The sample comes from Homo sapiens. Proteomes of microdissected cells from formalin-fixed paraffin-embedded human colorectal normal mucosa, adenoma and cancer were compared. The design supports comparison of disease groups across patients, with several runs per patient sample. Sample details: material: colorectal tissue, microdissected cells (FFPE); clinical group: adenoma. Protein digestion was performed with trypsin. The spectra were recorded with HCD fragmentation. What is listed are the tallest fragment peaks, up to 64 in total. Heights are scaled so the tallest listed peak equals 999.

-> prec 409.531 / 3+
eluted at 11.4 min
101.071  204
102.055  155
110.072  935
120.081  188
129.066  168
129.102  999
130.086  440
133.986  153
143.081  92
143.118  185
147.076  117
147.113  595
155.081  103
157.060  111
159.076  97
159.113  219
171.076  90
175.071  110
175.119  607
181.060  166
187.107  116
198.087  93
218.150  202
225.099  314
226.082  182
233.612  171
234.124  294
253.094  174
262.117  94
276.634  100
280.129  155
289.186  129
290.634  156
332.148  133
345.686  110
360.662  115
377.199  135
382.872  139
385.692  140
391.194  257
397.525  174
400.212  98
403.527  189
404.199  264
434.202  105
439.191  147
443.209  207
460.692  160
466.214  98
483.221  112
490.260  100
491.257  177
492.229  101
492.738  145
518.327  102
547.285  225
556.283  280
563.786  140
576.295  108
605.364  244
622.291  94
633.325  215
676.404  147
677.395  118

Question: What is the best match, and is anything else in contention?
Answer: QNVDHSQEAAK (high)

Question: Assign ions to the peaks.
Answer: {"101.07": "a1", "102.06": "imm. E", "110.07": "imm. H", "129.10": "y1-H2O", "130.09": "y1-NH3", "147.11": "y1", "218.15": "y2", "225.10": "b2-H2O", "226.08": "b2-NH3", "289.19": "y3", "332.15": "b6-H2O^2+", "385.69": "y7^2+", "400.21": "y4-H2O", "403.53": "parent-H2O^3+", "434.20": "y8-H2O^2+", "439.19": "b4-H2O", "443.21": "y8^2+", "460.69": "b8-H2O^2+", "492.74": "y9^2+", "633.33": "y6"}

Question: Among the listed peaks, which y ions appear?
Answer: y1, y2, y3, y6, y7, y8 and y9.